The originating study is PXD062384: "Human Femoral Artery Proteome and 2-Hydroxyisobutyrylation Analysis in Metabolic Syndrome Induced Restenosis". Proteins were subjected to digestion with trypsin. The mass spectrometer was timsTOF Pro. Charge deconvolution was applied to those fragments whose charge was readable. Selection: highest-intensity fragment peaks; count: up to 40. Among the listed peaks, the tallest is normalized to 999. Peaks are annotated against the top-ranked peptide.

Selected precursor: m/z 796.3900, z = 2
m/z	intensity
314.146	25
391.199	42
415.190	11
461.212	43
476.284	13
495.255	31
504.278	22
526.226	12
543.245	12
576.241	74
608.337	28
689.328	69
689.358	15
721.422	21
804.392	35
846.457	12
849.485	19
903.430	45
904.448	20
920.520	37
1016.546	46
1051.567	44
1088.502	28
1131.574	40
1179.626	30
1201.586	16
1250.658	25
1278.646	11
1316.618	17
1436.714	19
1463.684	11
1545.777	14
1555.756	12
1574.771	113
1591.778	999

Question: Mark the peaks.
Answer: 314.146: y3, 461.212: y4, 576.241: y5, 689.328: y6, 903.430: y8, 1088.502: y10, 1201.586: y11, 1316.618: y12, 1463.684: y13, 391.199: b3, 504.278: b4, 689.358: b6, 804.392: b7, 1016.546: b9, 1131.574: b10, 1278.646: b11, 1436.714: b13, 476.284: a4, 1591.778: prec

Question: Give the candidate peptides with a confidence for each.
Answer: KFDLGQDVIDFTGH
ID confidence: 0.99
Alternative assignments: n/a

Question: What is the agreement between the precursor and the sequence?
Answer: Computed m/z 796.3912, giving -1.5 ppm error.

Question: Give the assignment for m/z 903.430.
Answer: m/z 903.430 is labelled y8, which refers to the last 8 residues (DVIDFTGH), charge 1+.

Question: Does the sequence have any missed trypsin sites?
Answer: Number missed: 1, directly after K1.